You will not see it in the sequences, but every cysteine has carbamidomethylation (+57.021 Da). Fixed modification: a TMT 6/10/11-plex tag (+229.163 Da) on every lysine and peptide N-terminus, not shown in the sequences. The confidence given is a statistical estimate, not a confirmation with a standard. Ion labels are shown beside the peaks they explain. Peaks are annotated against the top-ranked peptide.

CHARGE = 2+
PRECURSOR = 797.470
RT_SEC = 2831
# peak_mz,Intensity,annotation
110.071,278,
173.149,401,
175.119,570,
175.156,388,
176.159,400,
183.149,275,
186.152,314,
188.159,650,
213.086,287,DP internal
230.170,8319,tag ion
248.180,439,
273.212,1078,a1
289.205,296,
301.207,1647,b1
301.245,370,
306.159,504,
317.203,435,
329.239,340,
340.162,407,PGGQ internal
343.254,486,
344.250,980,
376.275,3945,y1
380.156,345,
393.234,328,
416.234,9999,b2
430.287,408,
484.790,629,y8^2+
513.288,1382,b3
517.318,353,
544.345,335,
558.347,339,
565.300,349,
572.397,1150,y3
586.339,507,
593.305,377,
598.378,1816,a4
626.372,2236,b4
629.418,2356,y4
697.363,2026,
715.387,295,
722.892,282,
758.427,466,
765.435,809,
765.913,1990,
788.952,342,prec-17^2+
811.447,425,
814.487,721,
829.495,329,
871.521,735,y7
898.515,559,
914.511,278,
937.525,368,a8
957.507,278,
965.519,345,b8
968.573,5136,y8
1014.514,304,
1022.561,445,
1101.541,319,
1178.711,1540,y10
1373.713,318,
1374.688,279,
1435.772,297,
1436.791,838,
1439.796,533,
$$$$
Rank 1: ADPLPGGQGPVK
Chance of being right: 99%
Chemical formula: C66[13C]8H122N16[15N]2O20; Intensity explained: 66%; Cleavages seen: 8 of 11; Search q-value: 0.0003; From protein: Low-density lipoprotein receptor-related protein 8 (Lrp8, Q924X6); Protein's organism: Mus musculus; Order not shown by the fragments: G6-Q8, P10-V11

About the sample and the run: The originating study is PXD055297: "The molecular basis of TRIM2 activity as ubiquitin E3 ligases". The study's record names Homo sapiens and Mus musculus. Conditions of this sample: method: TMT isobaric labelling, high pH reversed-phase fractionation, nanoLC-MS/MS DDA; fraction: fraction 11. Digest: trypsin. Frag. method: HCD.